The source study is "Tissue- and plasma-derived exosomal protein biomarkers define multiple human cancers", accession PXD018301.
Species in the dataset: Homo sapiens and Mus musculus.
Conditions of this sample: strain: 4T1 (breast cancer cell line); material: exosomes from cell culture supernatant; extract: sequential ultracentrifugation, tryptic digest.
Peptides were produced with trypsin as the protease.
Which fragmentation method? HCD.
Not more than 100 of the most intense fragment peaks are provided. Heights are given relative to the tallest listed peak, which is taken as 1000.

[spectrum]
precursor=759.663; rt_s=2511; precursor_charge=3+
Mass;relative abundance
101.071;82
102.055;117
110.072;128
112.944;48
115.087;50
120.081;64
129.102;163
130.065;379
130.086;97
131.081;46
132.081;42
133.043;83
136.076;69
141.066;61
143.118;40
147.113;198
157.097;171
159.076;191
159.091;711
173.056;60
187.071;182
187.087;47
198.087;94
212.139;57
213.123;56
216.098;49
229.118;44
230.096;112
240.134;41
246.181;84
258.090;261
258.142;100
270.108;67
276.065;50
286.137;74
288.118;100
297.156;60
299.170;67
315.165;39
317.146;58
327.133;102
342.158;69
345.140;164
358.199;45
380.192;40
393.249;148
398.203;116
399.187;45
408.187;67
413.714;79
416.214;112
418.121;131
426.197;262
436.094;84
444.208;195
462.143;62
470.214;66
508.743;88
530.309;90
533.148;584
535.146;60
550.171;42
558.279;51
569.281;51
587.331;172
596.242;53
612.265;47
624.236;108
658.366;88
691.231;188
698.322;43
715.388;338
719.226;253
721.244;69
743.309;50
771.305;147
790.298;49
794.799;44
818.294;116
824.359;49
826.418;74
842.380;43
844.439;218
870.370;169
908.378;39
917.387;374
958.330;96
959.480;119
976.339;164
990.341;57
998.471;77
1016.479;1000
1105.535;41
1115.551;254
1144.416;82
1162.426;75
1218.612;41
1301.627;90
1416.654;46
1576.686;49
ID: VGTGEPC(+57.02)C(+57.02)DWVGDEGAGHFVK, probability 0.99
Molecular formula: C97H141N27O33S2
Theoretical neutral mass: 2275.9627 Da
Intensity explained: 74%
Backbone bonds with an ion: 17 of 20
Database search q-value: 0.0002
Neutral mass: 2275.967 Da
Peak assignments: 147.113 (y1); 246.181 (y2); 393.249 (y3); 530.309 (y4); 587.331 (y5); 658.366 (y6); 715.388 (y7); 358.199 (y7^2); 844.439 (y8); 1016.479 (y10); 508.743 (y10^2); 1115.551 (y11); 558.279 (y11^2); 1301.627 (y12); 1416.654 (y13); 1576.686 (y14); 917.387 (y16^2); 157.097 (b2); 258.142 (b3); 315.165 (b4); 444.208 (b5); 1162.426 (b10); 130.086 (y1-NH3); 826.418 (y8-H2O); 413.714 (y8-H2O^2); 998.471 (y10-H2O); 908.378 (y16-H2O^2); 240.134 (b3-H2O); 297.156 (b4-H2O); 426.197 (b5-H2O); 958.330 (b9-H2O); 1144.416 (b10-H2O); 129.102 (a2); 416.214 (a5); 131.081 (internal GT-CO); 141.066 (internal GT-H2O); 159.076 (internal GT); 173.056 (internal GD); 187.071 (internal GE); 198.087 (internal GTG-H2O); 216.098 (internal GTG); 230.096 (internal PC(+57.02)-CO); 258.090 (internal PC(+57.02)); 270.108 (internal TGE-H2O); 276.065 (internal C(+57.02)D); 288.118 (internal TGE); 342.158 (internal GHF); 345.140 (internal GTGE); 418.121 (internal PC(+57.02)C(+57.02)); 436.094 (internal C(+57.02)C(+57.02)D); 462.143 (internal C(+57.02)DW); 533.148 (internal PC(+57.02)C(+57.02)D); 719.226 (internal PC(+57.02)C(+57.02)DW); 818.294 (internal PC(+57.02)C(+57.02)DWV); 102.055 (imm(E)); 110.072 (imm(H)); 120.081 (imm(F)); 133.043 (imm(C(cam))); 159.091 (imm(W))